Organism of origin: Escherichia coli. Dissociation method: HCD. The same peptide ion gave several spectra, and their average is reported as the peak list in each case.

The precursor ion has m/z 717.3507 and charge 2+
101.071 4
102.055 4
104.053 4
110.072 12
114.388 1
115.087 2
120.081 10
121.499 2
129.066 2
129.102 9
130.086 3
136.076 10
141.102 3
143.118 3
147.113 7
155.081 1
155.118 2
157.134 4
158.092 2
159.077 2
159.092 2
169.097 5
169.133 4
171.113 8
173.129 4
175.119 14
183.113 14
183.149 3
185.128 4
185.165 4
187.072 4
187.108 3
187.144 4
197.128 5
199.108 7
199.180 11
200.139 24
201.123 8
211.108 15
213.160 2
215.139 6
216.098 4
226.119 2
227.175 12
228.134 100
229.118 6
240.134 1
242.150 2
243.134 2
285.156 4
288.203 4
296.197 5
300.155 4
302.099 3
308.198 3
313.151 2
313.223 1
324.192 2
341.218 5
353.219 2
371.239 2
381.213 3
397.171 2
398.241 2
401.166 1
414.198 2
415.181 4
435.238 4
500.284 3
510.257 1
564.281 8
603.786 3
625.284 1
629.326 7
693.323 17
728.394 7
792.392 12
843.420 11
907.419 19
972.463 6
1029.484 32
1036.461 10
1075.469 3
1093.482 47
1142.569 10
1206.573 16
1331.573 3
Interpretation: LNIGEDVEEM(+15.99)LR
ID confidence: 99%
Modifications: oxidation on M10; Elemental formula: C59H100N16O23S; Explained intensity: 70%; Bond coverage: 10 of 11; Species: Escherichia coli
Assigned peaks: imm(E) = 102.055, imm(M) = 104.053, internal IG-CO = 143.118, y1-NH3 = 158.092, internal GE-CO = 159.077, internal IG = 171.113, y1 = 175.119, internal GE = 187.072, a2 = 200.139, internal VE-CO = 201.123, b2-NH3 = 211.108, b2 = 228.134, internal VE = 229.118, internal NIG = 285.156, y2 = 288.203, internal IGE = 300.155, internal GED = 302.099, a3 = 313.223, b3-NH3 = 324.192, b3 = 341.218, y3-CH4SO = 371.239, b4-NH3 = 381.213, b4 = 398.241, internal GEDV = 401.166, internal NIGE = 414.198, internal IGED = 415.181, y3 = 435.238, y4-CH4SO = 500.284, b5-NH3 = 510.257, y4 = 564.281, y10²⁺ = 603.786, b6-NH3 = 625.284, y5-CH4SO = 629.326, y5 = 693.323, y6-CH4SO = 728.394, y6 = 792.392, y7-CH4SO = 843.420, y7 = 907.419, y8-CH4SO = 972.463, y9-CH4SO = 1029.484, y8 = 1036.461, y9-H2O = 1075.469, y9 = 1093.482, y10-CH4SO = 1142.569, y10 = 1206.573